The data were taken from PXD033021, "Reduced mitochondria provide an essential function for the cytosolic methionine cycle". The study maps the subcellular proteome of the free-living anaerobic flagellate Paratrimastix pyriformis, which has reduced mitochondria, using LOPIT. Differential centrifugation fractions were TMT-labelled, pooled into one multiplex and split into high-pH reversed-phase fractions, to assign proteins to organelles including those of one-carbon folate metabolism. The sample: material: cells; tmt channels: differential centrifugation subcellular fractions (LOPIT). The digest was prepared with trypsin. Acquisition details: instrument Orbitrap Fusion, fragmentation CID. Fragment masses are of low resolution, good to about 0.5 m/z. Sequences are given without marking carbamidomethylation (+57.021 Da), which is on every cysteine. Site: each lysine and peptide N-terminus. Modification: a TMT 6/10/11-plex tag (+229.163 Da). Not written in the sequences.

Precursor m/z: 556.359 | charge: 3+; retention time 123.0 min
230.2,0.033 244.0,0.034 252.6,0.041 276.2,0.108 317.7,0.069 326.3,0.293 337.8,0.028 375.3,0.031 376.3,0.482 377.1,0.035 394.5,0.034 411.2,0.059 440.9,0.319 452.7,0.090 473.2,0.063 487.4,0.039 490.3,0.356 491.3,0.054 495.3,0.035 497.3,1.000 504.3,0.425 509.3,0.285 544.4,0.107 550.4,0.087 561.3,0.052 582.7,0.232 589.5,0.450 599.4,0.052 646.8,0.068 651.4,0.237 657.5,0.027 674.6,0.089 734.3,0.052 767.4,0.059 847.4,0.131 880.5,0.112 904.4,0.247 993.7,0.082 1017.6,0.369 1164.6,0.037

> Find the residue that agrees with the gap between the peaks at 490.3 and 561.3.
For a gap of 71.0, the match is alanine (A), with residue mass 71.0.

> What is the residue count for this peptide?
12 residues in total.

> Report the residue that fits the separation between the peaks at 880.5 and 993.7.
That is a gap of 113.2, so it matches leucine or isoleucine (L/I) (residue mass 113.1).

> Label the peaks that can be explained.
497.3  b8++
376.3  y1
589.5  b10++
490.3  y2
440.9  b7++
880.5  b7
544.4  y3-NH3
674.6  y4
550.4  parent-H2O+++
993.7  b8
473.2  y2-NH3
767.4  b6
491.3  y2 13C
561.3  y3
599.4  b4
377.1  y1 13C
375.3  b6-H2O++
337.8  y4++

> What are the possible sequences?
{"AGQIPAILLANK": "firm"}

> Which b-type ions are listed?
b4, b6, b7, b8 and b10.

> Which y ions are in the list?
y1, y2, y3 and y4.

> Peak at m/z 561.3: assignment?
The m/z 561.3 peak is y3, meaning the last 3 residues (ANK), charge 1+.

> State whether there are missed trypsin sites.
None.